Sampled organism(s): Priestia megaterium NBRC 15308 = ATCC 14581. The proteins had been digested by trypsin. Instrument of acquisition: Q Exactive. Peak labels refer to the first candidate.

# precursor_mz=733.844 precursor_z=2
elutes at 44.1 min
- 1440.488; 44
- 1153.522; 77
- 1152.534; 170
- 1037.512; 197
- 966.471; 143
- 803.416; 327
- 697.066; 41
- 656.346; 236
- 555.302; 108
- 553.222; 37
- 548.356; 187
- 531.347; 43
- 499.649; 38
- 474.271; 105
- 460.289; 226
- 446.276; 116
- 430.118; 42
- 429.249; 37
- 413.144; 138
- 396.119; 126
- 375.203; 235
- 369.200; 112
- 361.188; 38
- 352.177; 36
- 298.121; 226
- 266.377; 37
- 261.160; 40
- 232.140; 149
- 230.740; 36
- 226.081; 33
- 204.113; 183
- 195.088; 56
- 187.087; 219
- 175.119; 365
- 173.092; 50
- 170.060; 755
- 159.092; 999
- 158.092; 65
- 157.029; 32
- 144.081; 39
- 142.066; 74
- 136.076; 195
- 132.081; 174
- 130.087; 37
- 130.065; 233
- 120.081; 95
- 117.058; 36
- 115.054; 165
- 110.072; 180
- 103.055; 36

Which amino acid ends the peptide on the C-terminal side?
Arginine, i.e. R.

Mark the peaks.
175.119 -> y(1) +R, 232.140 -> y(2) +G, 369.200 -> y(3) +H, 555.302 -> y(5) +SV, 656.346 -> y(6) +T, 803.416 -> y(7) +F, 966.471 -> y(8) +Y, 1037.512 -> y(9) +A, 1152.534 -> y(10) +D, 158.092 -> y(1)-NH3, 352.177 -> y(3)-NH3, 298.121 -> b(2)-NH3, 413.144 -> b(3)-NH3, 195.088 -> internal-HG, 110.072 -> imm H, 120.081 -> imm F, 136.076 -> imm Y, 159.092 -> imm W

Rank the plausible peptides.
- WQDAYFTSVHGR - 99%

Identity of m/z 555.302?
m/z 555.302 corresponds to y(5), i.e. the last 5 residues (SVHGR), charge 1+.

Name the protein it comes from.
Cobalamin biosynthesis bifunctional protein CbiET (cbiET, O87694), residues 111 to 122 (shared; other genes: 5).